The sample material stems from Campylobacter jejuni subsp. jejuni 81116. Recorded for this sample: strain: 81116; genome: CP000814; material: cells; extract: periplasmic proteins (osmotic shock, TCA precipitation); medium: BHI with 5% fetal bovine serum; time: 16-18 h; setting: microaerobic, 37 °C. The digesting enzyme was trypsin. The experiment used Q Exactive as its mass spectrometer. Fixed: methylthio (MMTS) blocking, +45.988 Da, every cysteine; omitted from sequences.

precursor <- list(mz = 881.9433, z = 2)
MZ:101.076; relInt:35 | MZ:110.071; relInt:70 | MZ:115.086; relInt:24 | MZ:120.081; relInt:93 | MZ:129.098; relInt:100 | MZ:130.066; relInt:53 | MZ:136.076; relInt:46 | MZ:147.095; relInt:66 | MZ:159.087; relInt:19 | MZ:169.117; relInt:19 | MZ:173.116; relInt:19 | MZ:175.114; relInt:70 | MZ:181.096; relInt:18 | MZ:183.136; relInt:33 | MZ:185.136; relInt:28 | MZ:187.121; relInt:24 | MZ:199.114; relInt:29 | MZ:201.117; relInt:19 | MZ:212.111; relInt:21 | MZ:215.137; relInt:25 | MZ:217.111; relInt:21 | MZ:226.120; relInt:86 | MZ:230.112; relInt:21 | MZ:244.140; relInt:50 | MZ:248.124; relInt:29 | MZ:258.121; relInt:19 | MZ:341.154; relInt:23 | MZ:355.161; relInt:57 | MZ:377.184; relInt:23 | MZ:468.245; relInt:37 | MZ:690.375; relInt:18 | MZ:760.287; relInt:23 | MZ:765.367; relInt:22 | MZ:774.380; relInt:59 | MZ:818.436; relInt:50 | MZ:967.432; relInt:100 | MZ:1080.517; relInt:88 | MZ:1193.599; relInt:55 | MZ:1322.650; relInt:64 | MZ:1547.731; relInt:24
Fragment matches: 690.375 y_6 | 818.436 y_8 +GA | 967.432 y_9 +C | 1080.517 y_10 +L | 1193.599 y_11 +L | 1322.650 y_12 +E | 774.380 y_14^2 +PQ | 355.161 internal PQE | 468.245 internal PQEL
Putative peptide: KSPQELLCGASLISDR
How sure: firm, 99%
Other possibilities: none found
Elemental formula: C73H127N21O25S2; Monoisotopic mass: 1761.8753 Da; Intensity explained: 31%; Measured neutral mass: 1761.872 Da; Residues the ladder does not order: K1-S2, P3-Q4, G9-A10, S11-R16